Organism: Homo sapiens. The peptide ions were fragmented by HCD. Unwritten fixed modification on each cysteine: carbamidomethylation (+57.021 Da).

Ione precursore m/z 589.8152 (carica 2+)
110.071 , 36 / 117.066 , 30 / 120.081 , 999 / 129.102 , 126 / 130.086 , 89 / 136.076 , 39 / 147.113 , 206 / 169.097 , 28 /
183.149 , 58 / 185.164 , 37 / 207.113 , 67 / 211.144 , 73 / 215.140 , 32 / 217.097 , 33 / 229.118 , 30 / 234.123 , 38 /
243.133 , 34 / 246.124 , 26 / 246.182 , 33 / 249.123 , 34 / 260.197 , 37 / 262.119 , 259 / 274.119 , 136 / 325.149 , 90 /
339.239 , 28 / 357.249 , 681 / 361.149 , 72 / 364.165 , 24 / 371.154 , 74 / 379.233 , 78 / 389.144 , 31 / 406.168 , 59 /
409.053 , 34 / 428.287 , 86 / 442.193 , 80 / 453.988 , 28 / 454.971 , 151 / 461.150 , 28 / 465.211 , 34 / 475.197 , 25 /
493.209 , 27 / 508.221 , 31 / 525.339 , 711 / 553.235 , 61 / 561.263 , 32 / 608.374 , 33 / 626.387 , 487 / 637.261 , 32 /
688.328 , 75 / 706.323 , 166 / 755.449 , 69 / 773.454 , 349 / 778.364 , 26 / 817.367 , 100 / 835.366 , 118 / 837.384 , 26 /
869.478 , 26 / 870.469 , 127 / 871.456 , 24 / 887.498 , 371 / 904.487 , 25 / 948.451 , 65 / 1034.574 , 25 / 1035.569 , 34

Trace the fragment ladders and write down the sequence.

The precursor at m/z 589.8152 with charge 2+ has a neutral mass of 1177.616 Da.

y ladder as read from the C-terminus, with water plus a proton (19.018) as the base:
y1 147.113: +128.095 = K
y2 260.197: +113.084 = L/I
y3 357.249: +97.052 = P
y4 428.287: +71.038 = A
y5 525.339: +97.052 = P
y6 626.387: +101.048 = T
y7 773.454: +147.067 = F
y8 887.498: +114.044 = N
y9 1034.574: +147.076 = F
From: last y ion; to: whole peptide (MH+); difference: 144.05 = a gap that fits G + S (order open)

b ladder (N-terminus first), start = proton (1.007):
b? 406.168: +405.161 = an unresolved gap
b? 553.235: +147.067 = F

From these steps alone: [144.05 Da]FNFTPAPLK. L is written for L/I.

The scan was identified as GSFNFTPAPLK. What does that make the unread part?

144.05 = GS (calculated 144.053)
Its calculated mass is 1177.613 Da, and the precursor gives 1177.616.

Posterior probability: 99%
Peak labels:
- a2, 117.066
- immonium F, 120.081
- y1-H2O, 129.102
- y1-NH3, 130.086
- y1, 147.113
- internal PA, 169.097
- internal PL-CO, 183.149
- internal PL, 211.144
- internal FN-CO, 234.123
- internal FT, 249.123
- y2, 260.197
- internal FN, 262.119
- b3-H2O, 274.119
- y3-H2O, 339.239
- y3, 357.249
- internal PAPL, 379.233
- b4-NH3, 389.144
- b4, 406.168
- y4, 428.287
- y5, 525.339
- b5, 553.235
- y6-H2O, 608.374
- y6, 626.387
- b6-NH3, 637.261
- y7-H2O, 755.449
- y7, 773.454
- y8-NH3, 870.469
- y8, 887.498
- y9, 1034.574